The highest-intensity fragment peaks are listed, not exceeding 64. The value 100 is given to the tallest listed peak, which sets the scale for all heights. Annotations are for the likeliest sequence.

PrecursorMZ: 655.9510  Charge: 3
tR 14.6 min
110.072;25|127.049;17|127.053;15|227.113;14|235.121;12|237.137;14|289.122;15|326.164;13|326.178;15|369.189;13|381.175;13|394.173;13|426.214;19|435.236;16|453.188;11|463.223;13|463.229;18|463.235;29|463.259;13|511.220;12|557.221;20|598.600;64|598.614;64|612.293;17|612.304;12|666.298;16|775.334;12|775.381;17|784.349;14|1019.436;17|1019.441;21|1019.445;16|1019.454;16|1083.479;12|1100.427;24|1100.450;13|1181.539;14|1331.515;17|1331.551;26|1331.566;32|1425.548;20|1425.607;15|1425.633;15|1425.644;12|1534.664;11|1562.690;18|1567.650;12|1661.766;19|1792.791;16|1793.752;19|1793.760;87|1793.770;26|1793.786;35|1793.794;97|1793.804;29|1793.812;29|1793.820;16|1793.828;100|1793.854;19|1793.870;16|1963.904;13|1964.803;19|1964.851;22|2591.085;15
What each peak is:
imm. H	110.072
y(3)	369.189
y(4)	426.214
y(15)(3+)	598.600
y(5)	612.293
y(11)(2+)	666.298
y(6)	775.334
y(13)(2+)	784.349
y(8)	1019.436
y(11)	1331.566
y(13)	1567.650
y(15)	1793.786
Sequence: GDPEVHPQSEDYWGHVN
Confidence: 90%
Lower-ranked matches: n/a
PTMs: none
Molecular formula: C86H116N24O30
Protein match: UDP-glucuronic acid decarboxylase 1 (UXS1, Q8NBZ7)
Location: 207-223
Organism: Homo sapiens
Residues the ladder does not order: G1-D2, P3-E4, V5-H6, P7-S9, E10-D11, H15-N17

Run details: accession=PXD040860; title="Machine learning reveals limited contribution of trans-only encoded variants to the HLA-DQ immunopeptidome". Sample organism: Homo sapiens. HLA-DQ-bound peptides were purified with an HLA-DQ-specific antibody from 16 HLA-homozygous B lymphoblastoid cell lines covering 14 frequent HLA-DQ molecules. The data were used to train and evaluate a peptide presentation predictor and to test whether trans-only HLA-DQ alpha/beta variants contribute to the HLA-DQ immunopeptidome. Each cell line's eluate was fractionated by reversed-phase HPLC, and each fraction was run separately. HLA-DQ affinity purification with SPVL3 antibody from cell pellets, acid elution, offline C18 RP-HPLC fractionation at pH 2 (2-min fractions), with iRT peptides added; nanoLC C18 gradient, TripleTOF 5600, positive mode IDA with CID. Conditions of this sample: run type: fraction series; strain: IHW09023; material: HLA-homozygous B lymphoblastoid cells; medium: RPMI with 15% fetal bovine serum and sodium pyruvate; extract: HLA-DQ-bound peptides (SPVL3 antibody affinity eluate); fraction: RP-HPLC fraction 19. Enzyme: none (no digestion step). Mass spectrometer: TripleTOF 5600.